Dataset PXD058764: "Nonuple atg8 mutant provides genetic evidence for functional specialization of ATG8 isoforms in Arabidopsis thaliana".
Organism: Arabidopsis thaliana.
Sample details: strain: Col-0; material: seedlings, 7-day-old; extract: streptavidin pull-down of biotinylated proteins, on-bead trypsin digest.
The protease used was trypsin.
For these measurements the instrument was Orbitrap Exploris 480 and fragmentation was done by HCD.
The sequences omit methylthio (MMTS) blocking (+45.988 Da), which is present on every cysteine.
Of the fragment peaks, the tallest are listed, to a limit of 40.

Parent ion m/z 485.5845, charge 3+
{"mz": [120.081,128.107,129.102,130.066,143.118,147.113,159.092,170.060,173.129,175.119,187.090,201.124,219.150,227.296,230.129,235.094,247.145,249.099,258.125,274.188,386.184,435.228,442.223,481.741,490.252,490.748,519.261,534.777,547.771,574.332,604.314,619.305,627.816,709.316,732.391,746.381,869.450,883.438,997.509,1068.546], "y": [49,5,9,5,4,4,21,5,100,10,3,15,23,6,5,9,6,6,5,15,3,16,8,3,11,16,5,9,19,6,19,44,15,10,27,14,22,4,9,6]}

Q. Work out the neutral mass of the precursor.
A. 1453.732 Da [(m/z − 1.00728) × 3].

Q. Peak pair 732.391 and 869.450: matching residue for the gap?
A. The spacing comes out at 137.059. That corresponds to histidine (H), residue mass 137.059.

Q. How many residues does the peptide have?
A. Peptide length = 12 residues.

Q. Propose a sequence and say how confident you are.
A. TVWAQHLSEEVR, probability 99%

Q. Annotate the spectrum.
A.
* 159.092 = W immonium
* 173.129 = a2
* 175.119 = y1
* 201.124 = b2
* 258.125 = y4-NH3++
* 274.188 = y2
* 386.184 = WAQ internal
* 435.228 = y7++
* 490.252 = y8-H2O++
* 490.748 = y8-NH3++
* 534.777 = y9++
* 619.305 = y5
* 627.816 = y10++
* 732.391 = y6
* 869.450 = y7
* 997.509 = y8
* 1068.546 = y9

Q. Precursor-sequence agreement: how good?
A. m/z calculated: 485.5844. Resulting error: +0.2 ppm.

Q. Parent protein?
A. Large ribosomal subunit protein uL3z (ARP1, P17094), residues 104 to 115; number of other genes with the same peptide: 10.

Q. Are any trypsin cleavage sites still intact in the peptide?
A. The peptide contains none.

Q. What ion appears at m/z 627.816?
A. The peak at m/z 627.816 belongs to y10++, i.e. the last 10 residues (WAQHLSEEVR), charge 2+.